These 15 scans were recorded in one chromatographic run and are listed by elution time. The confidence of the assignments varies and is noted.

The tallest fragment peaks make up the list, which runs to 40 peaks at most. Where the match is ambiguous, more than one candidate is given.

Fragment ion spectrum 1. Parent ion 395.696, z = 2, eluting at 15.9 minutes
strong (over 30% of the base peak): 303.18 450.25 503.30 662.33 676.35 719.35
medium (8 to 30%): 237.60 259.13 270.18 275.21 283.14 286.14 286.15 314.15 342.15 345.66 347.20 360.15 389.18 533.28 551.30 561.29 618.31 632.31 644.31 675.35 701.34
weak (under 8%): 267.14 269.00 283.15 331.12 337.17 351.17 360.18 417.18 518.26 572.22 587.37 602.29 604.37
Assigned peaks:
  286.15 y3-NH3
  303.18 y3
  342.15 internal ET[Dehydrated]F-H2O
  360.15 internal ET[Dehydrated]F
  360.18 y7²⁺
  417.18 internal GET[Dehydrated]F
  450.25 y4
  533.28 y5
  644.31 y6-H2O
  662.33 y6
  701.34 y7-H2O
  719.35 y7
Best candidate: AGET[Dehydrated]FAGR, very likely or AGE[Dehydrated]TFAGR, long shot
These differ only in where the modification sits.
Modifications: dehydration on T4
Calculated mass: 789.3770 Da
Intensity explained: 52%
Backbone bonds with an ion: 5 of 7

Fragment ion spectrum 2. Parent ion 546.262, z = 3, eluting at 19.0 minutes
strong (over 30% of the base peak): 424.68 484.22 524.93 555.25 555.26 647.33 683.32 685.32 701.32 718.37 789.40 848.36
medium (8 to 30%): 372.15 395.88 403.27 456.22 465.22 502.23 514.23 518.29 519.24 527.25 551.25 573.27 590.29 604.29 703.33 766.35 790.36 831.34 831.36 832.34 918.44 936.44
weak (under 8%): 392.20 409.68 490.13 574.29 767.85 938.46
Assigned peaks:
  403.27 y4
  484.22 b5-H2O
  502.23 b5
  518.29 y5
  524.93 precursor-CH4SO³⁺
  555.25 b6-H2O
  573.27 b6
  647.33 y6
  683.32 b7-H2O
  685.32 y13²⁺
  701.32 b7
  718.37 y7
  766.35 y15-H2O²⁺
  789.40 y8
  831.34 b8-NH3
  848.36 b8
  918.44 y9-H2O
  936.44 y9
Best candidate: ST[Dehydrated]PYAAQM[Oxidation]AAEDAGKK, toss-up or S[Dehydrated]TPYAAQM[Oxidation]AAEDAGKK, toss-up
These differ only in where the modification sits.

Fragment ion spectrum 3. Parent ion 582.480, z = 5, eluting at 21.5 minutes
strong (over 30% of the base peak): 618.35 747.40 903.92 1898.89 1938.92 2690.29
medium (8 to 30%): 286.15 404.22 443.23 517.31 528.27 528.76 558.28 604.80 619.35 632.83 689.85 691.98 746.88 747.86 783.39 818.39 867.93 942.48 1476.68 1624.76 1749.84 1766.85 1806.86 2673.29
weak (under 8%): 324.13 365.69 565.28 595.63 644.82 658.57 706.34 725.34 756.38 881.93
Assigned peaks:
  286.15 y3-NH3
  324.13 internal GHE
  365.69 y7-NH3²⁺
  404.22 y4
  517.31 y5
  528.27 y10²⁺
  528.76 y10²⁺ isotope
  618.35 y6
  706.34 b13²⁺
  747.40 y7
  2673.29 y26-NH3
  2690.29 y26
Best candidate: SMN[Deamidated]NVGRPTRPEAANDAANGHETLTGAR, toss-up or SMNN[Deamidated]VGRPTRPEAANDAANGHETLTGAR, long shot
These differ only in where the modification sits.

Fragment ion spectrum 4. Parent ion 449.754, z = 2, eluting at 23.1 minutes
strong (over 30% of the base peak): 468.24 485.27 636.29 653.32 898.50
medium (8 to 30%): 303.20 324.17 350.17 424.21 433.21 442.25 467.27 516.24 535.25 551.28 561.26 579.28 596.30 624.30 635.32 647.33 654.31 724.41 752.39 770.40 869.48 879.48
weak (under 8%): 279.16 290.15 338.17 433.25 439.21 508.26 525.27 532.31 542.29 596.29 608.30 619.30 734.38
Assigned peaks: -
Best candidate: no confident match

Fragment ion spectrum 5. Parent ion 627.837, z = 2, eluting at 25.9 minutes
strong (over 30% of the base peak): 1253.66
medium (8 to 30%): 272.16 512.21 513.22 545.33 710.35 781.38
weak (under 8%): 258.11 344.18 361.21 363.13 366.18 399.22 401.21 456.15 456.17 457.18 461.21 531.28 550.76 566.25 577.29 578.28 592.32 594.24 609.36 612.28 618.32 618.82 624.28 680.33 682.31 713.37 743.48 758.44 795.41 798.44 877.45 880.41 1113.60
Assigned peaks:
  344.18 y3-NH3
  361.21 y3
  399.22 internal VALD
  512.21 b5
  545.33 y5
  594.24 b6-NH3
  710.35 b7
  743.48 y7
  781.38 b8
  877.45 b9-NH3
Best candidate: ND[Dehydrated]KGDVVALDVK, long shot or NDKGD[Dehydrated]VVALDVK, long shot
These differ only in where the modification sits.

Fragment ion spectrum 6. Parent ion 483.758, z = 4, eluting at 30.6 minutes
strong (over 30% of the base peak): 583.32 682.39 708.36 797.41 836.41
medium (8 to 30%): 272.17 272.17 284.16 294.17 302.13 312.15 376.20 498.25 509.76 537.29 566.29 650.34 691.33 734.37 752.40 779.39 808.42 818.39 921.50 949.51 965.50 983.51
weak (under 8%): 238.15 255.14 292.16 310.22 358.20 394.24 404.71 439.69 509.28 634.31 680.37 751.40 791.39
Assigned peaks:
  255.14 y2-NH3
  272.17 y2
  292.16 y5²⁺
  294.17 b2
  302.13 internal SVD
  509.76 b11-H2O²⁺
  537.29 b5
  566.29 y5-NH3
  583.32 y5
  634.31 b6-NH3
  682.39 y6
  691.33 b7-NH3
  708.36 b7
  751.40 a8
  779.39 b8
  797.41 y7
  808.42 a9
  836.41 b9
  921.50 a10
  949.51 b10
  965.50 y9-H2O
  983.51 y9
Best candidate: RHVGSNGAGLSVDVDT[Dehydrated]IPR, toss-up or RHVGSNGAGLSVDVD[Dehydrated]TIPR, long shot
These differ only in where the modification sits.

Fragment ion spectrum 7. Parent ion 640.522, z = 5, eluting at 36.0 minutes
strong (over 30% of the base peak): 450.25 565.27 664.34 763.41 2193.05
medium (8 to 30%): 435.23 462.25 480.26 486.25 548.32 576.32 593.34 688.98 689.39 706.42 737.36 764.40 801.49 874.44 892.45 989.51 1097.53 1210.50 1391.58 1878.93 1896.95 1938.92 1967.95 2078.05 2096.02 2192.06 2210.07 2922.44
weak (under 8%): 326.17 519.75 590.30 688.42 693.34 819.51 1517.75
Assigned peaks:
  326.17 b3-NH3
  450.25 y4
  462.25 b4-H2O
  480.26 b4
  486.25 y9-H2O²⁺
  565.27 y5
  576.32 b5-NH3
  590.30 b15³⁺
  593.34 b5
  664.34 y6
  688.42 b6-H2O
  689.39 b6-NH3
  706.42 b6
  737.36 b19³⁺
  763.41 y7
  801.49 b7-H2O
  819.51 b7
  874.44 y8-H2O
  892.45 y8
  989.51 y9
  1517.75 b13-NH3
  1878.93 b16-H2O
  1896.95 b16
  1967.95 b17
  2078.05 b18-H2O
  2096.02 b18
  2192.06 b19-H2O
  2193.05 b19-NH3
  2210.07 b19
Best candidate: QLTHLLIYNN[Deamidated]GEHPHQAQNPEVVDFAGR, likely or QLTHLLIYN[Deamidated]NGEHPHQAQNPEVVDFAGR, long shot or QLTHLLIYNNGEHPHQ[Deamidated]AQNPEVVDFAGR, long shot
These differ only in where the modification sits.

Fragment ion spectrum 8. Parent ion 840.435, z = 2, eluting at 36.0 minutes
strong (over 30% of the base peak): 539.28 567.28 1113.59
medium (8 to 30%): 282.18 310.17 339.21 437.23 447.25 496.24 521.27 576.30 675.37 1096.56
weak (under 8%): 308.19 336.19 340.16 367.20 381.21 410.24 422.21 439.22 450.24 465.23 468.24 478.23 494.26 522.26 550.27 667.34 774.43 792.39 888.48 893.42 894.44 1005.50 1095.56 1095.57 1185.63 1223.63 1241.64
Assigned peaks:
  282.18 a3
  310.17 b3
  340.16 internal PQN
  439.22 b4
  447.25 y4
  468.24 a5
  478.23 b5-H2O
  496.24 b5
  539.28 a6
  567.28 b6
  576.30 y5
  667.34 internal PQNVVE
  675.37 y6
  774.43 y7
  792.39 b8
  888.48 y8
  1005.50 b10
  1095.57 y10-H2O
  1096.56 y10-NH3
  1113.59 y10
  1223.63 y12-H2O
  1241.64 y12
Best candidate: D[Dehydrated]LVEGAPQNVVENVSK, likely or DLVE[Dehydrated]GAPQNVVENVSK, long shot
These differ only in where the modification sits.

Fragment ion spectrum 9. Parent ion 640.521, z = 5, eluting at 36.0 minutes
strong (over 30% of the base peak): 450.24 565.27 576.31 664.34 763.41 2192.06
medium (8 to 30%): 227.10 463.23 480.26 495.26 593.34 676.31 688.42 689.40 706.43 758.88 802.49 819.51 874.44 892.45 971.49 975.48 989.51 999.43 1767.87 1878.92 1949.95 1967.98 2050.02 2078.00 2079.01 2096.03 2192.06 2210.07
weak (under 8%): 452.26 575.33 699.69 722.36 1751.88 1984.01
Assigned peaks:
  227.10 internal PE
  450.24 y4
  452.26 a4
  463.23 b4-NH3
  480.26 b4
  495.26 y9²⁺
  565.27 y5
  575.33 b5-H2O
  576.31 b5-NH3
  593.34 b5
  664.34 y6
  676.31 internal PHQAQN
  688.42 b6-H2O
  689.40 b6-NH3
  706.43 b6
  758.88 b13-H2O²⁺
  763.41 y7
  802.49 b7-NH3
  819.51 b7
  874.44 y8-H2O
  892.45 y8
  971.49 y9-H2O
  975.48 b17-H2O²⁺
  989.51 y9
  1878.92 b16-H2O
  1949.95 b17-H2O
  1967.98 b17
  2078.00 b18-H2O
  2079.01 b18-NH3
  2096.03 b18
  2192.06 b19-H2O
  2210.07 b19
Best candidate: QLTHLLIYNN[Deamidated]GEHPHQAQNPEVVDFAGR, toss-up or QLTHLLIYN[Deamidated]NGEHPHQAQNPEVVDFAGR, long shot or QLTHLLIYNNGEHPHQAQ[Deamidated]NPEVVDFAGR, long shot or QLTHLLIYNNGEHPHQ[Deamidated]AQNPEVVDFAGR, long shot
These differ only in where the modification sits.

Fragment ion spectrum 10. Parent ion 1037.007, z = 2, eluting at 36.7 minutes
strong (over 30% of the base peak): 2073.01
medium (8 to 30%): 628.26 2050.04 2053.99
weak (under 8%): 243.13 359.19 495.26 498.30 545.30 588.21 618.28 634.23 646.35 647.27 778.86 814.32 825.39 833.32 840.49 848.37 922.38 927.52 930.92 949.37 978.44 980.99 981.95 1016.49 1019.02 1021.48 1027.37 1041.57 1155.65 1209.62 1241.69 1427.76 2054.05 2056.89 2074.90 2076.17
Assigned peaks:
  545.30 y4
  628.26 b7-H2O
  814.32 b9-H2O
  840.49 y7
  927.52 y8
  1041.57 y9
  1241.69 y11
  1427.76 y13
  2073.01 precursor
Best candidate: GSTGEDVGESLNSPVVQ[Deamidated]QLR, toss-up or GSTGEDVGESLNSPVVQQ[Deamidated]LR, toss-up
These differ only in where the modification sits.

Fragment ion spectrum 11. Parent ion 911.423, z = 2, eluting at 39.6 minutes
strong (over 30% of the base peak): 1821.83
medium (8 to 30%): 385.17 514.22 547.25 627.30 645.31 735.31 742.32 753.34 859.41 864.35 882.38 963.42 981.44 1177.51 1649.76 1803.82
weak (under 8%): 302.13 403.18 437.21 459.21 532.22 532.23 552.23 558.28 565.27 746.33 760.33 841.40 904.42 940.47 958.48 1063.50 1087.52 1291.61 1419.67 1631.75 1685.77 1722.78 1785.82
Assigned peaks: -
Best candidate: not identified

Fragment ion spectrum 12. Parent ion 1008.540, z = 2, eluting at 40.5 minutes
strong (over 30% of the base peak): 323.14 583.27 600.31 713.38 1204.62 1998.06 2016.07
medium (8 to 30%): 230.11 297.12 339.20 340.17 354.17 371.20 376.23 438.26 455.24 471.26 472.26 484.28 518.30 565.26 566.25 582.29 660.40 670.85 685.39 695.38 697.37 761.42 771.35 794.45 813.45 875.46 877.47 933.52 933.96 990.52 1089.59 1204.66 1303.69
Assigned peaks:
  230.11 b2
  471.26 b4
  484.28 internal QLQ[Deamidated]I
  518.30 y6
  582.29 b5-H2O
  583.27 b5-NH3
  600.31 b5
  685.39 a6
  695.38 b6-H2O
  713.38 b6
  761.42 y9
  794.45 b7-H2O
  875.46 y10
  1089.59 y12
  1204.62 y13
  1303.69 y14
  2016.07 precursor
Best candidate: QTQLQ[Deamidated]IVDTLNTAAAAAGTK, likely or QTQ[Deamidated]LQIVDTLNTAAAAAGTK, long shot
These differ only in where the modification sits.

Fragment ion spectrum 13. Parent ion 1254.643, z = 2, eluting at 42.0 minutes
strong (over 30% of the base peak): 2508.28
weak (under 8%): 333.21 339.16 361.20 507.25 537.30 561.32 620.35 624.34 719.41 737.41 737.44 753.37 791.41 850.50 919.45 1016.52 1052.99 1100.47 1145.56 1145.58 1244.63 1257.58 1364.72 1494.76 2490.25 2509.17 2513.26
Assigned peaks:
  339.16 internal LD[Dehydrated]GA
  361.20 y2
  537.30 b6
  561.32 y4
  620.35 b7-H2O
  719.41 b8-H2O
  737.41 b8
  791.41 y6
  850.50 b9
  919.45 y7
  1016.52 y8
  1145.56 y9
  1244.63 y10
  2508.28 precursor
Best candidate: VLD[Dehydrated]GAVTVLDGNAGVEPQTETVWR, long shot or VLDGAVT[Dehydrated]VLDGNAGVEPQTETVWR, long shot
These differ only in where the modification sits.

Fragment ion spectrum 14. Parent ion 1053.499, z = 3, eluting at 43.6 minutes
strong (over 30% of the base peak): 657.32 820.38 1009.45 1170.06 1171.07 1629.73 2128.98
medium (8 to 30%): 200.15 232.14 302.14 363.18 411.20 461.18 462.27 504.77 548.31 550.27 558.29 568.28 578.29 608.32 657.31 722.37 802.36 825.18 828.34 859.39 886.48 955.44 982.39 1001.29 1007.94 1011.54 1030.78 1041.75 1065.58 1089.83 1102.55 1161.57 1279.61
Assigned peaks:
  232.14 y2
  568.28 b5-H2O
  657.32 b6
  820.38 b7
  1170.06 y23²⁺
  1629.73 y15
  2128.98 y21
Best candidate: NLTQEAYPILGGNASPSN[Deamidated]SGYPAVYDVM[Oxidation]GR, toss-up

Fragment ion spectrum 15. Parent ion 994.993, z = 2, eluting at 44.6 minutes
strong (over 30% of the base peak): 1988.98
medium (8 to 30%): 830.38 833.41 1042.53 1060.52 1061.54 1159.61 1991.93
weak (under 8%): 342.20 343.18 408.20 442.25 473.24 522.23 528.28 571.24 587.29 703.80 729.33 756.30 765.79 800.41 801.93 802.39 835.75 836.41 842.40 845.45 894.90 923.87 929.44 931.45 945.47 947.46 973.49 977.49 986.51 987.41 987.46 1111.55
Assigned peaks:
  343.18 b3
  442.25 b4
  522.23 y4
  802.39 a8
  830.38 b8
  833.41 y7
  929.44 b9
  945.47 y17²⁺
  947.46 y8
  1042.53 b10
  1060.52 y9
  1159.61 y10
  1988.98 precursor
Best candidate: VGWVD[Dehydrated]GAYVLNPTLDEMK, long shot

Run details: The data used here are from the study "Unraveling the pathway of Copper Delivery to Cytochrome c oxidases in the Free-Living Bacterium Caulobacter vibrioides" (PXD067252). Taxonomy: Caulobacter vibrioides NA1000. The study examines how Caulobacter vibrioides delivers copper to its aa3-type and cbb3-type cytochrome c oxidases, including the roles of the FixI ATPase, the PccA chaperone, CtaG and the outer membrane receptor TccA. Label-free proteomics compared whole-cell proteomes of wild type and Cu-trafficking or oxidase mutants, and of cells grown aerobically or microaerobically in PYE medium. Recorded for this sample: strain: NA1000; material: whole cells. The protease here was trypsin. The instrument in this experiment was timsTOF Pro.